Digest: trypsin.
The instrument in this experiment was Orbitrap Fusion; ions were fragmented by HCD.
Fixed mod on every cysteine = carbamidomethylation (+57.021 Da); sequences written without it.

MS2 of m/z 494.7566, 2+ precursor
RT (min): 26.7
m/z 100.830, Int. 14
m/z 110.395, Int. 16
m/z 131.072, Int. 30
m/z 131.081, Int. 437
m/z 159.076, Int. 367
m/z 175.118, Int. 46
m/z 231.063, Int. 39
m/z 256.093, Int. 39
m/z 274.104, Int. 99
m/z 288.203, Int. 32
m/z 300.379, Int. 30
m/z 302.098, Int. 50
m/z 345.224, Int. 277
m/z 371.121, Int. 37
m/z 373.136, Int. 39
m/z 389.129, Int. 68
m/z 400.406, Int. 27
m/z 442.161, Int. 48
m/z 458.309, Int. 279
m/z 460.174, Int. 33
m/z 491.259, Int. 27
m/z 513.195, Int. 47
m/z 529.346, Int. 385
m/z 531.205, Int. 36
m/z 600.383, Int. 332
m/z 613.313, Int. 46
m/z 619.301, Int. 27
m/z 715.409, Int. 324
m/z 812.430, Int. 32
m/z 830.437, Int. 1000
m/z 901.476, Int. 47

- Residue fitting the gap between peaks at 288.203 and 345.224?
  That is a gap of 57.021, so it matches glycine (G) (residue mass 57.021).

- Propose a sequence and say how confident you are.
  - SAN[Deamidated]DAALGLR | high, 99%

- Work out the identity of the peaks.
  y(1) at 175.118; y(2) at 288.203; y(3) at 345.224; y(4) at 458.309; y(5) at 529.346; y(6) at 600.383; y(7) at 715.409; y(8) at 830.437; y(9) at 901.476; b(2) at 159.076; b(3) at 274.104; b(4) at 389.129; b(6) at 531.205; y(8)-H2O at 812.430; b(3)-H2O at 256.093; b(4)-H2O at 371.121; b(5)-H2O at 442.161; b(6)-H2O at 513.195; a(2) at 131.081; internal N[Deamidated]D at 231.063; internal AN[Deamidated]D at 302.098; internal AN[Deamidated]DA at 373.136